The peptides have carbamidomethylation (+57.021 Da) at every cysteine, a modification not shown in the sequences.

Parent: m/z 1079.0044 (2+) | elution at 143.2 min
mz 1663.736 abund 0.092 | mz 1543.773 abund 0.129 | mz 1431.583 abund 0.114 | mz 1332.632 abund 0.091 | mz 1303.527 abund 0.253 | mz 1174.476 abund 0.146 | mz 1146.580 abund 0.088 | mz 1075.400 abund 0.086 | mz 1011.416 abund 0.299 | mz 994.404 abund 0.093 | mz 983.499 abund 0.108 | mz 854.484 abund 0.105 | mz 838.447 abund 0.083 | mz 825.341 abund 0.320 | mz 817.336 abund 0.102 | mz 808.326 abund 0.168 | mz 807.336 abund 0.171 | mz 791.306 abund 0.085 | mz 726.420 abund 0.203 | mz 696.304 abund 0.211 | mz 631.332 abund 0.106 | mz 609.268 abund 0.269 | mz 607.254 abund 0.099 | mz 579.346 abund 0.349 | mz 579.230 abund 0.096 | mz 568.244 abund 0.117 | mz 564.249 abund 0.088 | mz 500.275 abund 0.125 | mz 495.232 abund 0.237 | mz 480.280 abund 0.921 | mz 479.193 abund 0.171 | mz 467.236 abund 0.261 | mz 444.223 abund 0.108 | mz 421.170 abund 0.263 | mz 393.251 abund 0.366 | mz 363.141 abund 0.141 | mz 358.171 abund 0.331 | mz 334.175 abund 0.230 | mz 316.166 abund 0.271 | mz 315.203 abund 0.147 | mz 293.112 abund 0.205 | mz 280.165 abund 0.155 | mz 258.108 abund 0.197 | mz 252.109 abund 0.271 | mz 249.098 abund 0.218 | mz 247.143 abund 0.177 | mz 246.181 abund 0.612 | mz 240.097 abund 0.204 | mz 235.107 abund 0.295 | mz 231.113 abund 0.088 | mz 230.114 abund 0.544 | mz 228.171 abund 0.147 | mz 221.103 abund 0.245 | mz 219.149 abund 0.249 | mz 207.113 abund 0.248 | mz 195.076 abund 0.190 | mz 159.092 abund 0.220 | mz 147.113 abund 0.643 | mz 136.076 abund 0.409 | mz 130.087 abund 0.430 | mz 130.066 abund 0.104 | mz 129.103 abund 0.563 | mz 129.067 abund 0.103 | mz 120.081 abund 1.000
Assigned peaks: 147.113 -> y1 +K, 246.181 -> y2 +V, 393.251 -> y3 +F, 480.280 -> y4 +S, 579.346 -> y5 +V, 726.420 -> y6 +F, 854.484 -> y7 +Q, 1146.580 -> y9 +YE, 230.114 -> b2 +TQ, 358.171 -> b3 +Q, 495.232 -> b4 +H, 609.268 -> b5 +N, 696.304 -> b6 +S, 825.341 -> b7 +E, 1011.416 -> b8 +W, 1174.476 -> b9 +Y, 1303.527 -> b10 +E, 1431.583 -> b11 +Q, 129.103 -> y1-H2O, 130.087 -> y1-NH3, 228.171 -> y2-H2O, 807.336 -> b7-H2O, 808.326 -> b7-NH3, 994.404 -> b8-NH3, 579.230 -> b9-NH3^2, 467.236 -> a4, 207.113 -> SF-CO internal, 219.149 -> FV-CO internal, 235.107 -> SF internal, 240.097 -> EQ-H2O internal, 247.143 -> FV internal, 252.109 -> HN internal, 258.108 -> EQ internal, 293.112 -> YE internal, 316.166 -> FVS-H2O internal, 334.175 -> FVS internal, 421.170 -> YEQ internal, 479.193 -> EWY internal, 120.081 -> imm(F), 136.076 -> imm(Y), 159.092 -> imm(W)
Ranked matches:
#1 TQQHNSEWYEQFVSFVK, probability 99%
Modified residues: none
Molecular formula: C99H137N25O30
Theoretical neutral mass: 2155.9963 Da
Mass error: -1.0 ppm
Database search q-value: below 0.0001
Precursor neutral mass: 2155.994 Da

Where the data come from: Species listed for the study: Candida albicans and Proteus mirabilis HI4320. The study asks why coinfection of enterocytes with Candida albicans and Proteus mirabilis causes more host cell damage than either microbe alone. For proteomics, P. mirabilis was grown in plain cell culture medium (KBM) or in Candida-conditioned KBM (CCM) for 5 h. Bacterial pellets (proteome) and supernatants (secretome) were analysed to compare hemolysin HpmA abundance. The digestion used trypsin. Analysis was carried out on Q Exactive HF.